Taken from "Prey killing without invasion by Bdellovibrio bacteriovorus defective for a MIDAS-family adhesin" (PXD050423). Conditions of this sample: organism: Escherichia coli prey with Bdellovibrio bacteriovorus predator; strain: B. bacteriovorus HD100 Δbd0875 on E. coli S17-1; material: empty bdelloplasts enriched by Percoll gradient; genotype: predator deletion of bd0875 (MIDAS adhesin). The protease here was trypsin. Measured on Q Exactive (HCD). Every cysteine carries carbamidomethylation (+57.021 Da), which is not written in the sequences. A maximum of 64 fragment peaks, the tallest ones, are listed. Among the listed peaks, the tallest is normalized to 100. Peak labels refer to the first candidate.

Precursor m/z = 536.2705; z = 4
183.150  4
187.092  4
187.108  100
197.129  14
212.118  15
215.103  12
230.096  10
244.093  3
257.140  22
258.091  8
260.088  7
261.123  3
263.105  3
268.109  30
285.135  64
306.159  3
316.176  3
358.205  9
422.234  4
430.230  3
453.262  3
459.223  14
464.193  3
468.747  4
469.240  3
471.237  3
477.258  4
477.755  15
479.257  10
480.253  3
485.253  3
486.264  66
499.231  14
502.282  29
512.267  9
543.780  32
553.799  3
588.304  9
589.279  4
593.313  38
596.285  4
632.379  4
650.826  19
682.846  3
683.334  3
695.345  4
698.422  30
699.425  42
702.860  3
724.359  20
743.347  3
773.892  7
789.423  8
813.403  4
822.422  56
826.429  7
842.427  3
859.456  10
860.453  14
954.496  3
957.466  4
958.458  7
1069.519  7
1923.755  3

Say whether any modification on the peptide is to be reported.
No, none to report.

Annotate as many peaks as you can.
306.159 y2 +MR
502.282 y4 +PV
358.205 y6(2+) +GR
422.234 y7(2+) +Q
486.264 y8(2+) +Q
543.780 y9(2+) +D
593.313 y10(2+) +V
650.826 y11(2+) +D
724.359 y12(2+) +F
773.892 y13(2+) +V
822.422 y14(2+) +P
215.103 b2 +DV
499.231 b4 +FH
596.285 b5 +P
695.345 b6 +V
842.427 b7 +F
485.253 y4-NH3
826.429 y7-NH3
954.496 y8-NH3
477.755 y8-NH3(2+)
1069.519 y9-NH3
187.108 a2
471.237 a4
197.129 internal PV
244.093 internal DQ
257.140 internal FH-CO
263.105 internal FD
285.135 internal FH
459.223 internal PVFD

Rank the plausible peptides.
1) DVFHPVFDVDQQGRPVMR [99%]

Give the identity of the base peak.
m/z 187.108 represents a2, namely the first 2 residues (DV), charge 1+, minus CO.

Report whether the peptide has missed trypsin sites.
No, none.

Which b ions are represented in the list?
b2, b4, b5, b6 and b7.